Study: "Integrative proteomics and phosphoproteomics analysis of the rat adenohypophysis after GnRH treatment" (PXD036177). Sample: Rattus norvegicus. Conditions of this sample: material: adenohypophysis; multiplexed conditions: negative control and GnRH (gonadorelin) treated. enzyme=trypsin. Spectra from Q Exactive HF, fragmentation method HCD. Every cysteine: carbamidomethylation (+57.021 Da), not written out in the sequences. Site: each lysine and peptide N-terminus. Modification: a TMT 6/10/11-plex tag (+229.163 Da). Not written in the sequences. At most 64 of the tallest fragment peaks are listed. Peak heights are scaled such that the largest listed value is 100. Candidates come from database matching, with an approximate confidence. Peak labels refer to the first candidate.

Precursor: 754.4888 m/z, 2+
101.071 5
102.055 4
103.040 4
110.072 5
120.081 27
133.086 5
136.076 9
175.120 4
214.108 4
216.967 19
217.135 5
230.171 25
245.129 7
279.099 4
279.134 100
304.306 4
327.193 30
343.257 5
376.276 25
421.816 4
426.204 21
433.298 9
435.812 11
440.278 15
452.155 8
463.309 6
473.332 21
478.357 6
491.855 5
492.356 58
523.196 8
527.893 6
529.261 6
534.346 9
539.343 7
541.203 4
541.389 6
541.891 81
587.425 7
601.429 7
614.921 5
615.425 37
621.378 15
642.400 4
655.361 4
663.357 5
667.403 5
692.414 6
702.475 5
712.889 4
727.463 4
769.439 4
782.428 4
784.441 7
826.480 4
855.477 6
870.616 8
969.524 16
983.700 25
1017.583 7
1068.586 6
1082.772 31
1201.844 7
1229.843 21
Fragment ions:
y2 279.134
y3 426.204
b1 587.425
b4 870.616
b4(2+) 435.812
b5 983.700
b5(2+) 492.356
b6 1082.772
b6(2+) 541.891
b7 1229.843
b7(2+) 615.425
a7 1201.844
internal-FP-CO 217.135
internal-FP 245.129
immonium F 120.081
immonium Y 136.076
intact tag 230.171
Possible peptides:
  KLGLLVFPY (confidence 95%)
Elemental formula: C70[13C]8H124N12[15N]2O15
Monoisotopic mass: 1506.9580 Da
Matched intensity: 58%
Backbone bonds with an ion: 5 of 8
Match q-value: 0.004
Observed mass: 1506.963 Da
Specificity: one end was not made by the enzyme
Order taken from the database: L2-L4, P8-Y9